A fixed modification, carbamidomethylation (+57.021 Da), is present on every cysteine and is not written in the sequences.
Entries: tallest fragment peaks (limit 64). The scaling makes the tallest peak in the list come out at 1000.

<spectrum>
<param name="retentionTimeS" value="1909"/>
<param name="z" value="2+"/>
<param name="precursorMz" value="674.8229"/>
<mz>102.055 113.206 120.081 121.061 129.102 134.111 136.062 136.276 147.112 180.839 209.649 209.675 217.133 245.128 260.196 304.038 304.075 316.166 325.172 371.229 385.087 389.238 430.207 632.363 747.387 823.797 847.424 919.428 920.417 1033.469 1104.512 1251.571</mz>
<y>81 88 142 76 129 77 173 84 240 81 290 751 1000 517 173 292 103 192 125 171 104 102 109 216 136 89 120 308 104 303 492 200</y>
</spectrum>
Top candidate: PFANGDDSGVEIK (99%)
PTMs: none; Monoisotopic mass: 1347.6307 Da; Precursor error: +0.4 ppm; Share of listed intensity explained: 64%; Cleavages seen: 9 of 12
Explained peaks: 102.055 is Imm-E, 120.081 is Imm-F, 129.102 is y1-H2O, 147.112 is y1, 217.133 is a2, 245.128 is b2, 260.196 is y2, 316.166 is b3, 371.229 is y3-H2O, 389.238 is y3, 430.207 is b4, 632.363 is y6, 747.387 is y7, 919.428 is y9, 1033.469 is y10, 1104.512 is y11, 1251.571 is y12

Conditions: Origin (species): Toxoplasma gondii. The study characterizes a predicted protein phosphatase 2A complex (PP2A-2) and Daughter Cell Scaffold proteins needed for cytokinetic abscission in Toxoplasma gondii tachyzoites. Co-immunoprecipitation of epitope-tagged PP2A-A2 (myc) and PP2A-C2 (Ty) from conditional knockdown strains, with the parental DiCre strain as control, was analysed by mass spectrometry to find interacting partners, in one biological replicate; the soluble input fraction was also analysed. The protease here was trypsin. MS instrument: Q Exactive HF.